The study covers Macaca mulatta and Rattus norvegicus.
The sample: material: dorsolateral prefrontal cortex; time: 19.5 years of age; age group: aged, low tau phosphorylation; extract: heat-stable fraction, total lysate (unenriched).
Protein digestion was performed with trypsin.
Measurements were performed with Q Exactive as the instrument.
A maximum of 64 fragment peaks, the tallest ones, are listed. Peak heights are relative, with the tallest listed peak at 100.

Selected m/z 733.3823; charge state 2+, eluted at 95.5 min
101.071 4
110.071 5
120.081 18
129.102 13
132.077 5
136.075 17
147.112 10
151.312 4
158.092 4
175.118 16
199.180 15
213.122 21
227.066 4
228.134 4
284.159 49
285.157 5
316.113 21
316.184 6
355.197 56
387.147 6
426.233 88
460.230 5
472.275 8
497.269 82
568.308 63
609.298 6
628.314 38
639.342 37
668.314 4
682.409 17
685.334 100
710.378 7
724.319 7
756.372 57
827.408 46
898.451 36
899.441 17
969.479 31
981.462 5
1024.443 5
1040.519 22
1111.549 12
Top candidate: (ac)-AVAAAAAAAAGPAGGGGGR
Match confidence: secure, 99%
Error: +4.6 ppm
Intensity explained: 79%
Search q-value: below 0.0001
Protein's organism: Macaca mulatta
Precursor neutral mass: 1464.750 Da
Residues the ladder does not order: A1-V2, P12-G18
Annotated peaks:
- 158.092: y1-17
- 175.118: y1
- 213.122: b2
- 284.159: b3
- 355.197: b4
- 426.233: b5
- 497.269: b6
- 568.308: b7
- 628.314: y8
- 639.342: b8
- 668.314: y9-17
- 685.334: y9
- 710.378: b9
- 756.372: y10
- 827.408: y11
- 898.451: y12
- 969.479: y13
- 1040.519: y14
- 1111.549: y15